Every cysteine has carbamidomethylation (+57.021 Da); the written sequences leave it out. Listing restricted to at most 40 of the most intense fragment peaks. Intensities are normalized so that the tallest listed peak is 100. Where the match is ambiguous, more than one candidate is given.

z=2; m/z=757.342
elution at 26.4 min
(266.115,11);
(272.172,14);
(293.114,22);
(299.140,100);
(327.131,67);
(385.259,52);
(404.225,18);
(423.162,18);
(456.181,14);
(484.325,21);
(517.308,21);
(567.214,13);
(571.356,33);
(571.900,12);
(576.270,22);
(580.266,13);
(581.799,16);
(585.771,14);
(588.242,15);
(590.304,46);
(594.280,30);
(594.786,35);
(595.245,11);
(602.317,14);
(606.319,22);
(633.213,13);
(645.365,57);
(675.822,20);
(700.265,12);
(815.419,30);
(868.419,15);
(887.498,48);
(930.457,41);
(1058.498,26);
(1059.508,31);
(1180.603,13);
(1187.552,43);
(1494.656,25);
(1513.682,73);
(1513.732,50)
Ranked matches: {"YYEQDDESVLPR": "99%"}
Mods: none
Theoretical neutral mass: 1512.6733 Da
Explained intensity: 59%
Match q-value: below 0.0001
Source protein: Dihydroxy-acid dehydratase (ilvD, Q57FS2)
Location: 246-257
Species: Brucella abortus
Precursor neutral mass: 1512.669 Da
Stretches of unproven order: D6-E7, P11-R12
Ion assignments:
y(2): 272.17
y(3): 385.26
y(4): 484.33
y(5): 571.36
y(7): 815.42
y(8): 930.46
y(9): 1058.50
y(10): 1187.55
y(10)^2: 594.28
y(11)^2: 675.82
b(2): 327.13
b(3): 456.18
y(10)-NH3^2: 585.77
b(4)-NH3: 567.21
a(2): 299.14
p: 1513.68
internal-YE: 293.11
y(10)^2+i: 594.79
y(9)+i: 1059.51

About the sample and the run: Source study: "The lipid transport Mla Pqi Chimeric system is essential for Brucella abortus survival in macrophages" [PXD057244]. The specimen is from Brucella abortus. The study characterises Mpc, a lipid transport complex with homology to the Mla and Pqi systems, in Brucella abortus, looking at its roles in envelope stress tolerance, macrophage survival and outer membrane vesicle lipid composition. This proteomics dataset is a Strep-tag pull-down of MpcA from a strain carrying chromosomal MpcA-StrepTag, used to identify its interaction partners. Sample conditions: material: cell lysate; extract: Strep-tag affinity pull-down of MpcA (MagStrep XT beads). Protease: trypsin. Source instrument: timsTOF Pro.